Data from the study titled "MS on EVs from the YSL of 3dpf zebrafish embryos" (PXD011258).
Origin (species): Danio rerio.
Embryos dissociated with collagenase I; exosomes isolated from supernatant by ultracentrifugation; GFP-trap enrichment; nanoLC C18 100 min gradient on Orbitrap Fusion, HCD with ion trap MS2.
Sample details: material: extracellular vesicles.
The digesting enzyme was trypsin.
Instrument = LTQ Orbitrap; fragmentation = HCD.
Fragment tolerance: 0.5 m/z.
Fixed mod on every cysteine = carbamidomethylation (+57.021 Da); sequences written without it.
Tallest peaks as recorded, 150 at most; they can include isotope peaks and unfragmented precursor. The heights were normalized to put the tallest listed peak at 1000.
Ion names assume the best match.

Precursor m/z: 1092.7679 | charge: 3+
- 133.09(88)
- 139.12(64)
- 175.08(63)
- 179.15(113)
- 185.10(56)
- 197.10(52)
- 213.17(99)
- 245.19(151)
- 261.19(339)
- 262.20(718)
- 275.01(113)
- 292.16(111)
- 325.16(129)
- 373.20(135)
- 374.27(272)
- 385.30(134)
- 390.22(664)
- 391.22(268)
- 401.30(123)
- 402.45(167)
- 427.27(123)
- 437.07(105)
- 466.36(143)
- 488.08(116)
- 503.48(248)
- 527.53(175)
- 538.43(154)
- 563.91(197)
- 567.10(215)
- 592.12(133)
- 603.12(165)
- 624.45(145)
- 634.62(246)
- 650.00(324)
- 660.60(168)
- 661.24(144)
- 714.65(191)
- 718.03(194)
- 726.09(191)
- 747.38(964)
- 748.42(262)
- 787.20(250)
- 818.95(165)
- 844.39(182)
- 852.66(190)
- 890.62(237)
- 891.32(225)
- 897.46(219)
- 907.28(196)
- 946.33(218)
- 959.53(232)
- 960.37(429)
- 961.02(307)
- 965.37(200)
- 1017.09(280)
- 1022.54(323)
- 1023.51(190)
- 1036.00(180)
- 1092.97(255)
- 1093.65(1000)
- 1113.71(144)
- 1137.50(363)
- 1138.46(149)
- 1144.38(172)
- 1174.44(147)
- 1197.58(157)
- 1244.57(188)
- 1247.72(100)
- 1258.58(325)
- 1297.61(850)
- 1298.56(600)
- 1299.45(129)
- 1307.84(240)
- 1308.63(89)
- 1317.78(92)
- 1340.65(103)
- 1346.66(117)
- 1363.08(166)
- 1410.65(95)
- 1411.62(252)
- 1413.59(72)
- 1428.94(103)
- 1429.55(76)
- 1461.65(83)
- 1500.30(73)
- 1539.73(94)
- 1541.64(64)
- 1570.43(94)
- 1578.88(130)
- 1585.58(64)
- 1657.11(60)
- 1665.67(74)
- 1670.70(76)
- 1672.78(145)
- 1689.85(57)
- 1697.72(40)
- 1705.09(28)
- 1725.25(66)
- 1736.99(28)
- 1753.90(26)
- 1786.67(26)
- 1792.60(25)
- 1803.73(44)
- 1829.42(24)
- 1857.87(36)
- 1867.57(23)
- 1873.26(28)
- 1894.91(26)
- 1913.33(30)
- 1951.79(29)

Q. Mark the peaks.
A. y6+ 747.38, y10+ 1297.61, y2+ 262.20, y3+ 390.22, y10+ isotope 1298.56, y9+ 1137.50, b2+ 261.19, y8+ 1022.54, b3+ 374.27, y6+ isotope 748.42, y4+ 503.48, y7+ 907.28, y8+ isotope 1023.51, b9+ 1144.38, y2-NH3+ 245.19, y9+ isotope 1138.46, y3-NH3+ 373.20, y11+ 1410.65, y12+ 1539.73, b12-NH3+ 1413.59, y1+ 175.08

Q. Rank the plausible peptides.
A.
1. MELFEGCNYTGQCM[+15.9949]ELCDDCPFLQSR, probable, 95%

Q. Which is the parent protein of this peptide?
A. Gamma-crystallin N-B (crygnb, Q6DGY7), residues 97 to 122.

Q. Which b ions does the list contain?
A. b2, b3 and b9.

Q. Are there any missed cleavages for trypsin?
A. None present.